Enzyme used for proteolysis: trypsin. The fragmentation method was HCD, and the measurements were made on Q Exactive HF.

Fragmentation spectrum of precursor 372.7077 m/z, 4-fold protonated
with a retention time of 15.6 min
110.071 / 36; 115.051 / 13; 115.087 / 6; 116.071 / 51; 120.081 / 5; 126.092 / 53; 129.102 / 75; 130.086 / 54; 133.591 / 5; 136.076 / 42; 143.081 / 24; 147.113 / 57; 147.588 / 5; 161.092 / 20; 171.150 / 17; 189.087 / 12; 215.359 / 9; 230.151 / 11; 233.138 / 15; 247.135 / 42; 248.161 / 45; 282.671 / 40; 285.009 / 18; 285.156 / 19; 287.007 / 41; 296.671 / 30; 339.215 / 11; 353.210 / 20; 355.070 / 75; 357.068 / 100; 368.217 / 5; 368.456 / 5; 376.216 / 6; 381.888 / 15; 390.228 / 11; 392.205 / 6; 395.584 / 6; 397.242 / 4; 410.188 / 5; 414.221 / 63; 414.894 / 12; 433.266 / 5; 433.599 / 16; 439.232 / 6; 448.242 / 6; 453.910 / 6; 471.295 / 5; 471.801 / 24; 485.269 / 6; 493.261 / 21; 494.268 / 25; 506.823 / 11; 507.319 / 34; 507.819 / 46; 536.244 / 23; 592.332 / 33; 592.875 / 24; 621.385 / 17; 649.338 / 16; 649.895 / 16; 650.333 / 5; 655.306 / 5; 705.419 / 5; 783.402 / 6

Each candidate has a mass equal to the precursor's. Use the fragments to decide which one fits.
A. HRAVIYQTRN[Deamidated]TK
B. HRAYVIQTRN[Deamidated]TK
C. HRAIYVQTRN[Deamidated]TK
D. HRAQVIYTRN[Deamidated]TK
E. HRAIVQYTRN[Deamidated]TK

D; HRAQVIYTRN[Deamidated]TK.

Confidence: 98%
Interpreted peaks:
| m/z | ion |
|---|---|
| 110.07 | imm H |
| 116.07 | y2-NH3 2+ |
| 129.10 | y1-H2O |
| 130.09 | y1-NH3 |
| 136.08 | imm Y |
| 147.11 | y1 |
| 147.59 | b2 2+ |
| 230.15 | y2-H2O |
| 247.14 | b4 2+ |
| 248.16 | y2 |
| 296.67 | b5 2+ |
| 353.21 | b6 2+ |
| 368.46 | precursor-NH3 4+ |
| 392.21 | y6 2+ |
| 414.22 | b10 3+ |
| 485.27 | b8 2+ |
| 493.26 | b4 |
| 536.24 | int(YTRN[Deamidated]) |
| 592.33 | b5 |
| 705.42 | b6 |
| 783.40 | y6 |